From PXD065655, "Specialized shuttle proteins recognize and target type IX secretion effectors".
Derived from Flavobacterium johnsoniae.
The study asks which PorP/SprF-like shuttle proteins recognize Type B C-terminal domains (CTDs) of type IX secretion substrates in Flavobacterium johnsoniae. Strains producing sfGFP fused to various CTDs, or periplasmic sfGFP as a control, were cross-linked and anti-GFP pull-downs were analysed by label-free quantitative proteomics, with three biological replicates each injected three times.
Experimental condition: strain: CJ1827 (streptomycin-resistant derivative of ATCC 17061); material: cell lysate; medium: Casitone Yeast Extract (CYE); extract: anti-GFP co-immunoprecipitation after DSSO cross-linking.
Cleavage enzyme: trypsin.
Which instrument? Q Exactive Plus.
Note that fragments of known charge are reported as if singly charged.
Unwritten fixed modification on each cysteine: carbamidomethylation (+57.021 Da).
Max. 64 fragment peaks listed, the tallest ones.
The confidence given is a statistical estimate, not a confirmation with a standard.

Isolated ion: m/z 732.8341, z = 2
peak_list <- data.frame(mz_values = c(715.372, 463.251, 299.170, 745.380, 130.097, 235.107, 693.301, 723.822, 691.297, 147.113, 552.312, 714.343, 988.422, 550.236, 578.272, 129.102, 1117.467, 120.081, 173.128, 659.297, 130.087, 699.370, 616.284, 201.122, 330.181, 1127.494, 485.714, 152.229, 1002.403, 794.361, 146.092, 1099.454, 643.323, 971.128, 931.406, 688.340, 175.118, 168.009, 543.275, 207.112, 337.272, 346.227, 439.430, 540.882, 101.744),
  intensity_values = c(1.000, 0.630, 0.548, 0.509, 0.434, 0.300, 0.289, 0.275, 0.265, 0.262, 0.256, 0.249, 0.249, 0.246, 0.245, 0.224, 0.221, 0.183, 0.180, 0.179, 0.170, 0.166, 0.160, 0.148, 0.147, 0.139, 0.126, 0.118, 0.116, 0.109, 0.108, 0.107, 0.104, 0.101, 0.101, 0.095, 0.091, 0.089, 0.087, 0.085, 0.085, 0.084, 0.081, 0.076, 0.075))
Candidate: FSIEGHTDS(fo)TGSAK
Probability correct: 65%
Runners-up: FSIEGHTDSTGS(fo)AK, 15%; FSIEGHTDST(fo)GSAK, 10%
Protein match: Cell envelope biogenesis protein OmpA (BKM63_04650, A0A1J7CPQ2) | Taxon: Flavobacterium johnsoniae
Peak assignments (top candidate): 147.113 = y1, 463.251 = y5, 578.272 = y6, 693.301 = y7, 794.361 = y8, 931.406 = y9, 988.422 = y10, 1117.467 = y11, 659.297 = y13++, 235.107 = b2, 1002.403 = b9, 129.102 = y1-H2O, 130.087 = y1-NH3, 201.122 = y2-NH3, 485.714 = y10-H2O++, 1099.454 = y11-H2O, 550.236 = y11-H2O++, 330.181 = b3-H2O, 207.112 = a2, 723.822 = precursor-H2O++, 120.081 = imm(F)